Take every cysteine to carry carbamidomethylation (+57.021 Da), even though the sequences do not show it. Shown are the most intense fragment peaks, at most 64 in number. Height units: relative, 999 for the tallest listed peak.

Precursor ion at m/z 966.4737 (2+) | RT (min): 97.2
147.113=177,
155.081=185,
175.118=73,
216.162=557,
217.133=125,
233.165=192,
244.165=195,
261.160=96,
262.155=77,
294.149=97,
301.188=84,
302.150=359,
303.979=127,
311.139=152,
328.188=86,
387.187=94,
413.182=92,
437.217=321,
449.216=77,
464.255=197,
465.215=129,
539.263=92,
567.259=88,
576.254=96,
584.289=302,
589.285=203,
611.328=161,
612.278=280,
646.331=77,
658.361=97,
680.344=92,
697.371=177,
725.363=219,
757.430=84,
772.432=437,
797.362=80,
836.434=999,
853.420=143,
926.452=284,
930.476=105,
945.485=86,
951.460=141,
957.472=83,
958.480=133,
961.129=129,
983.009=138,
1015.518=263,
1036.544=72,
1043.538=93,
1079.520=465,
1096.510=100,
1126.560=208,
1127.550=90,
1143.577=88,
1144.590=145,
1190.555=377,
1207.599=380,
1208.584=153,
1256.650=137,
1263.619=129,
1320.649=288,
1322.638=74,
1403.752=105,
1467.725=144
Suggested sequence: GPFYFIQGADPQFGLM[Oxidation]K
Estimated probability: 99%
Could also be: none in contention
PTMs: oxidation on M16
Chemical formula: C92H130N20O24S
Calculated monoisotopic mass: 1930.9288 Da
Explained intensity: 60%
Backbone bonds with an ion: 12 of 16
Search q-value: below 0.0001
Protein's organism: Bos taurus
Observed mass: 1930.933 Da
Explained peaks: y1 at 147.113 | b2 at 155.081 | int FI-CO at 233.165 | int FI at 261.160 | y2 at 294.149 | b3 at 302.150 | int FY at 311.139 | a4 at 437.217 | y4 at 464.255 | b4 at 465.215 | a5 at 584.289 | y5 at 611.328 | b5 at 612.278 | a6 at 697.371 | b6 at 725.363 | y7-CH4SO at 772.432 | y7 at 836.434 | b7 at 853.420 | y8 at 951.460 | precursor-H2O^2 at 957.472 | y10-CH4SO at 1015.518 | y10 at 1079.520 | b10 at 1096.510 | y11-CH4SO at 1143.577 | y11-NH3 at 1190.555 | y11 at 1207.599 | y12 at 1320.649 | y13 at 1467.725

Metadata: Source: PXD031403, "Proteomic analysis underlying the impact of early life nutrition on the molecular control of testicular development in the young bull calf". The sample analysed here came from Bos taurus. Protease for the digest: trypsin. Tandem mass spectra were obtained on Q Exactive by means of HCD fragmentation.